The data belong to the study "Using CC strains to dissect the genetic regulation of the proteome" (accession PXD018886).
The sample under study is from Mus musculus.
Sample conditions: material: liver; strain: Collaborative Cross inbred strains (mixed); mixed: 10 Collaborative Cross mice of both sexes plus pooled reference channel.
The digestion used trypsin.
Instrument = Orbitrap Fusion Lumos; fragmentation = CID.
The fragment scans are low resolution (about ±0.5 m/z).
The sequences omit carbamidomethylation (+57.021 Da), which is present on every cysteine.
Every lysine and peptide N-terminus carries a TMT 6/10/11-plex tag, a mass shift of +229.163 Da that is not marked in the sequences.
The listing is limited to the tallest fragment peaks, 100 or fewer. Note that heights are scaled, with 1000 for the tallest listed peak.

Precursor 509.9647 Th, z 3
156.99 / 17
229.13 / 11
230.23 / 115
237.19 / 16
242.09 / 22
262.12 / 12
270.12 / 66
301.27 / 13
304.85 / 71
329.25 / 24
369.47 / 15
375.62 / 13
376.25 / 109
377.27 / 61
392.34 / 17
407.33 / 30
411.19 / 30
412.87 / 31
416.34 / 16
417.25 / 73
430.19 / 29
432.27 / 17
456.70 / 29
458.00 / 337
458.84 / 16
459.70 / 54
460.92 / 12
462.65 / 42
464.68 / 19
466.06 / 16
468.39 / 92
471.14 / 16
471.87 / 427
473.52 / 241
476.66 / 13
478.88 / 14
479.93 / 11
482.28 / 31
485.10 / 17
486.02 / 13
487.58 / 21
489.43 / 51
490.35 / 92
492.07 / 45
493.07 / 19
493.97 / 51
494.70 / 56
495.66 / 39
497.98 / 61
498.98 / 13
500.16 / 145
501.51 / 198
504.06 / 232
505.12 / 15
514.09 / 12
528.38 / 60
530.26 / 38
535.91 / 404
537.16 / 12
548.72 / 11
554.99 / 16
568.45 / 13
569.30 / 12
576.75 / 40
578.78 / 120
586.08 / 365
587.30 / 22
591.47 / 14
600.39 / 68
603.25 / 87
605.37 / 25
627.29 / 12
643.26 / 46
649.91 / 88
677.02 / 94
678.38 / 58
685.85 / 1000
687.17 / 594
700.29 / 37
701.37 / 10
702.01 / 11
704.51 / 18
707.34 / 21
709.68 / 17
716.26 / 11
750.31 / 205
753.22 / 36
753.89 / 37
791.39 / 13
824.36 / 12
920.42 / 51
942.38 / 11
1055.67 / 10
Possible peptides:
#1 VEFVSELPK and a sodium ion in place of a proton (+21.982 Da), position not fixed by the fragments - high, 90%
Taxon: Mus musculus; Neutral mass: 1526.872 Da
Ion assignments:
471.87	b6++
535.91	y7++
586.08	y3
458.00	b2
504.06	parent-H2O+++
376.25	y1
600.39	y8++
528.38	b7++
576.75	b8++
412.87	y5++
430.19	a2
605.37	b3
329.25	b1
458.84	b2 13C